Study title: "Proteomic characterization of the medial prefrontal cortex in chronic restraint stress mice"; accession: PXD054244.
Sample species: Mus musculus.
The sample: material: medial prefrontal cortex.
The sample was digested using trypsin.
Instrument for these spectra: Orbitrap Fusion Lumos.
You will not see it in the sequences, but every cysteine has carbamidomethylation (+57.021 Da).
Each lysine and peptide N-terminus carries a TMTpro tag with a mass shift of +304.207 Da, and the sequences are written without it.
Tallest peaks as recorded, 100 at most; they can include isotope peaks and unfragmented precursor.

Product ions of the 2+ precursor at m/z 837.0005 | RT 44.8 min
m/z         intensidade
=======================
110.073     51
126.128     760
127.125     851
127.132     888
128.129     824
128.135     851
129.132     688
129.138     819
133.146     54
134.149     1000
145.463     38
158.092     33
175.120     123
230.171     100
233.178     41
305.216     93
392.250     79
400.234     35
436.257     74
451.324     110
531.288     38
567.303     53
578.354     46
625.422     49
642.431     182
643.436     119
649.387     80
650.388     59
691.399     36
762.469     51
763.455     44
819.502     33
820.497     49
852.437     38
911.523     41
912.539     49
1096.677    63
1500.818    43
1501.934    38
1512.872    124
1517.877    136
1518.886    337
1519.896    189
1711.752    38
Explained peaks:
y1: 175.120
y5: 642.431
y8: 911.523
b1: 392.250
b3: 578.354
b4: 649.387
b5: 762.469
b6: 819.502
y1-17: 158.092
tag ion: 305.216
tag reporter: 126.128
tag reporter: 127.125
tag reporter: 127.132
tag reporter: 128.129
tag reporter: 128.135
tag reporter: 129.132
tag reporter: 129.138
tag reporter: 133.146
tag reporter: 134.149
y5 iso1: 643.436
b4 iso1: 650.388
Match: SSVALGPDQILLR (prob. 99%)
Monoisotopic mass: 1671.9844 Da
Bond coverage: 7 of 12
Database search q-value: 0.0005
Measured neutral mass: 1671.986 Da
Residues whose order the peaks leave open: S2-V3, P7-D8, Q9-L12